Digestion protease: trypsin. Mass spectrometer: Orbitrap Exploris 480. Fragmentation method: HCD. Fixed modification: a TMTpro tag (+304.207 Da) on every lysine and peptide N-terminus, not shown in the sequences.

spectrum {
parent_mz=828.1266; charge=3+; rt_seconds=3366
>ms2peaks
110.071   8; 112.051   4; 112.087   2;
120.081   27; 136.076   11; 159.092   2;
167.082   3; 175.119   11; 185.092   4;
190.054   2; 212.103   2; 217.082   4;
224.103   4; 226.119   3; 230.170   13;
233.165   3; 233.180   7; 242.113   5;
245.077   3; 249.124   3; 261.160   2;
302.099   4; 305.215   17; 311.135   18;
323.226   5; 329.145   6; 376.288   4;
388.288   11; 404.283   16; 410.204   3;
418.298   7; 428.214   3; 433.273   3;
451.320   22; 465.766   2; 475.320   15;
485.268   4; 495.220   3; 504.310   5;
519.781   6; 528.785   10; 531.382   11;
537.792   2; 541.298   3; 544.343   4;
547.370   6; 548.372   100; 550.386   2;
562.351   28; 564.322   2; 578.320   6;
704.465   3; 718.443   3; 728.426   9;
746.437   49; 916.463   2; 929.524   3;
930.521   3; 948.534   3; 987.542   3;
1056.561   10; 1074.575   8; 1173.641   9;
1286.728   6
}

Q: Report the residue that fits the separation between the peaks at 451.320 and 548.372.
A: Subtraction gives 97.052, which matches the residue mass of proline (P) (97.053).

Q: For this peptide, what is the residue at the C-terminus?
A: Lysine, K.

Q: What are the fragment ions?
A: [(120.081, "imm(F)"), (167.082, "int(SP-H2O)"), (185.092, "int(SP)"), (217.082, "int(TD)"), (224.103, "int(PSG-H2O)"), (233.165, "int(LF-CO)"), (242.113, "int(PSG)"), (245.077, "int(DE)"), (249.124, "int(FT)"), (261.160, "int(LF)"), (302.099, "int(DEG)"), (305.215, "tag ion"), (329.145, "int(SPSG)"), (376.288, "a1+"), (404.283, "b1+"), (428.214, "int(PSGSV)"), (451.320, "y1+"), (465.766, "y6-H2O++"), (475.320, "b2+"), (541.298, "int(PSGSVL)"), (544.343, "b3-H2O+"), (548.372, "y2+"), (562.351, "b3+"), (704.465, "y4+"), (718.443, "a5+"), (728.426, "b5-H2O+"), (746.437, "b5+"), (930.521, "b7+"), (948.534, "y6+"), (987.542, "b8+"), (1056.561, "b9-H2O+"), (1074.575, "b9+"), (1173.641, "b10+"), (1286.728, "b11+")]

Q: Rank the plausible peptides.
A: VASPSPSGSVLFTDEGVPK (prob. 99%)

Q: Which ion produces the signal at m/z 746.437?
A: You are looking at b5+ at m/z 746.437, which corresponds to the first 5 residues (VASPS), charge 1+.